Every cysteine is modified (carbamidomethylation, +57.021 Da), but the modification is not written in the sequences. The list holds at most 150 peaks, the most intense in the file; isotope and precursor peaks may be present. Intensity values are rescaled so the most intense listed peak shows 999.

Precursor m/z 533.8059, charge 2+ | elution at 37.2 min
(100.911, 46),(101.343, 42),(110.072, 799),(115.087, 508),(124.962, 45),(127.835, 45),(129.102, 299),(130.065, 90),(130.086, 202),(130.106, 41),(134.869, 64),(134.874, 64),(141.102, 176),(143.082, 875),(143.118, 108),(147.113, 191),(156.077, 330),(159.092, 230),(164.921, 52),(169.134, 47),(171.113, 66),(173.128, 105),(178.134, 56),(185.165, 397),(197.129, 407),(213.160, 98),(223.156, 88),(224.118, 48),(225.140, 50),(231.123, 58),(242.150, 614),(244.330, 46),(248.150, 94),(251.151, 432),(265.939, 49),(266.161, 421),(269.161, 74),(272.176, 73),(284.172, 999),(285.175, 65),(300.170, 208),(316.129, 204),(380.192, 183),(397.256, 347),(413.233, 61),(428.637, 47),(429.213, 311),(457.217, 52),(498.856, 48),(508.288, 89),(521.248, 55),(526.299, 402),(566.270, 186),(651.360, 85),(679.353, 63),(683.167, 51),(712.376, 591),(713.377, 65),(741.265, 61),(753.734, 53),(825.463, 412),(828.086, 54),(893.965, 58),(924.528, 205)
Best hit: AAVLWELHK
Reliability: very strong, 99%
Next best: n/a
Modified residues: none
Monoisotopic mass: 1065.5971 Da
Mass error: +0.1 ppm
Source protein: Alcohol dehydrogenase 1 (Adh1, P00329)
Location: 12-20
Neutral mass: 1065.597 Da
Fragment annotation:
y2: 284.172
b2: 143.082
H immonium: 110.072
b3: 242.150
y5: 712.376
a2: 115.087
int LH: 251.151
y2-18: 266.161
y6: 825.463
y4: 526.299
int VL-28: 185.165
y3: 397.256
int LWE: 429.213
y1-18: 129.102
W immonium: 159.092
int LW: 300.170
y7: 924.528
int WE: 316.129
y1-17: 130.086
y1: 147.113
int WELH: 566.270
int ELH: 380.192
int AV-28: 143.118
int VL: 213.160
y4-18: 508.288
int LH-28: 223.156
int LW-28: 272.176
int AV: 171.113
y5 isotope: 713.377
y2 isotope: 285.175
y6^2+: 413.233
y1-18 isotope: 130.106

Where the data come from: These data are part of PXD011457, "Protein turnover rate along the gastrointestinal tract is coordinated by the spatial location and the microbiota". The sample material stems from Mus musculus. Sample conditions: treatment: germ-free. Proteins were cut into peptides with trypsin. Fragmentation | HCD.